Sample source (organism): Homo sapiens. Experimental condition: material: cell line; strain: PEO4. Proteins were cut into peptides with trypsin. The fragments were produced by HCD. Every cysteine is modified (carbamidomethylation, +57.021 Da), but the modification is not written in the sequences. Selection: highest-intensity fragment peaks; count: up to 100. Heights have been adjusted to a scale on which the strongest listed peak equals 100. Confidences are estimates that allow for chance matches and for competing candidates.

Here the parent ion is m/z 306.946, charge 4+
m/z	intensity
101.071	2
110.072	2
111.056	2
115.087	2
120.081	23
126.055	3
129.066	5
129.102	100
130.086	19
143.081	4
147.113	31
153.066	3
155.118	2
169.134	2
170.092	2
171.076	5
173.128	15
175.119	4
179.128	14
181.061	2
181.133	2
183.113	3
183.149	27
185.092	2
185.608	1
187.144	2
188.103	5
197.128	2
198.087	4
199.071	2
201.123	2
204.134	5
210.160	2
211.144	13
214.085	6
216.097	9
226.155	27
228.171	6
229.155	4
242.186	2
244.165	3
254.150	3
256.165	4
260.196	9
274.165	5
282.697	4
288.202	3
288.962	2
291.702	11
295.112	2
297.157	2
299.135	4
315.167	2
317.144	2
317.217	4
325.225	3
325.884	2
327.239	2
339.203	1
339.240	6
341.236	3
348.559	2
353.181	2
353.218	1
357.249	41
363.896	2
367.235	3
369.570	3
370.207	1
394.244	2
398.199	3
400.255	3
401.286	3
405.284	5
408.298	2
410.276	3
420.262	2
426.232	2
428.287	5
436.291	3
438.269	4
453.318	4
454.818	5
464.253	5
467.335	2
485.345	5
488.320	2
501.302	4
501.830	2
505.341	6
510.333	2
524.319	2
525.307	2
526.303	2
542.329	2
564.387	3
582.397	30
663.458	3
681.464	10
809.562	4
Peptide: TNTVKVPKPIK
Estimated confidence: confident
Mods: none; Source protein: Ketosamine-3-kinase (FN3KRP, Q9HA64); Species: Homo sapiens; Measured neutral mass: 1223.755 Da
Fragment matches: y1-H2O = 129.102, y3 = 357.249, y1 = 147.113, y5 = 582.397, y1-NH3 = 130.086, y3^2 = 179.128, y5^2 = 291.702, y6 = 681.464, b2 = 216.097, y2 = 260.196, y3-H2O = 339.240, y9^2 = 505.341, internal TVKV = 428.287, y4 = 485.345, a2 = 188.103, y7^2 = 405.284, y8^2 = 454.818, b3-H2O = 299.135, internal KVPK = 453.318, y7 = 809.562, b2-H2O = 198.087, internal PKPI = 436.291, b4-H2O = 398.199, internal KVP = 325.225, y6^2 = 341.236, internal NTV-H2O = 297.157, y4-H2O = 467.335, b5-H2O = 526.303, b3 = 317.144, b2-NH3 = 199.071, y2-H2O = 242.186, internal NTV = 315.167, internal VKV = 327.239